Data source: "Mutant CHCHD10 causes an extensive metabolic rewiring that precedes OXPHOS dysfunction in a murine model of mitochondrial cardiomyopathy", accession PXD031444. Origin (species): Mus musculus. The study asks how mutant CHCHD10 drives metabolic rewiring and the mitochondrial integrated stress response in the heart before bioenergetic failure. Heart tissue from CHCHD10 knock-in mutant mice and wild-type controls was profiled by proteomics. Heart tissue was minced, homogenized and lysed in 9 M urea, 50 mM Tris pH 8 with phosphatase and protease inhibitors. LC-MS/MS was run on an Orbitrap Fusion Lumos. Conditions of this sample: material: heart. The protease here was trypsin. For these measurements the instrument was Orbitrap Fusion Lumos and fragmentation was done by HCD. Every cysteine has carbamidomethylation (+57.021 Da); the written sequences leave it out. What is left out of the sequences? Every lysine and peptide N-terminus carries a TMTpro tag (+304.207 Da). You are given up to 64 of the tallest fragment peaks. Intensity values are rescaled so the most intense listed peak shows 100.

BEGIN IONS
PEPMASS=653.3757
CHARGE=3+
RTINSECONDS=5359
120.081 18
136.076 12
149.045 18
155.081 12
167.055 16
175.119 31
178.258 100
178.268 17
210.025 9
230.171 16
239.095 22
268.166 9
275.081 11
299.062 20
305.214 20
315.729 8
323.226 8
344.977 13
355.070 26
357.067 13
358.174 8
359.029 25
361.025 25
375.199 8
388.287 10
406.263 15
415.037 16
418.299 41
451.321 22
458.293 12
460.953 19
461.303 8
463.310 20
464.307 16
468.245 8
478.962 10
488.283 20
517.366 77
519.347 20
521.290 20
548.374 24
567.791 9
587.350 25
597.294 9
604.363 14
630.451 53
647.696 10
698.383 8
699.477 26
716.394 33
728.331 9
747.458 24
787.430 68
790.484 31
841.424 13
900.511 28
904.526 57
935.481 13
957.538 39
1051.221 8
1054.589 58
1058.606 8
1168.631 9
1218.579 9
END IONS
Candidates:
#1 LVLCNPGLAEVIAER: 0.99
Elemental formula: C80[13C]7H149N21[15N]2O25S
Error: +3.1 ppm
Matched intensity: 49%
Cleavages seen: 13 of 14
Taxon: Mus musculus
Observed mass: 1957.105 Da
Termini: one end was not made by the enzyme
Peak assignments: 175.119 (y1) | 375.199 (y3) | 488.283 (y4) | 587.350 (y5) | 716.394 (y6) | 787.430 (y7) | 900.511 (y8) | 957.538 (y9) | 1054.589 (y10) | 1168.631 (y11) | 418.299 (b1) | 517.366 (b2) | 630.451 (b3) | 790.484 (b4) | 904.526 (b5) | 1058.606 (b7) | 358.174 (y3-NH3) | 698.383 (y6-H2O) | 647.696 (prec-NH3 3+) | 155.081 (int PG) | 268.166 (int PGL) | 275.081 (int CN) | 468.245 (int PGLAE) | 305.214 (whole tag)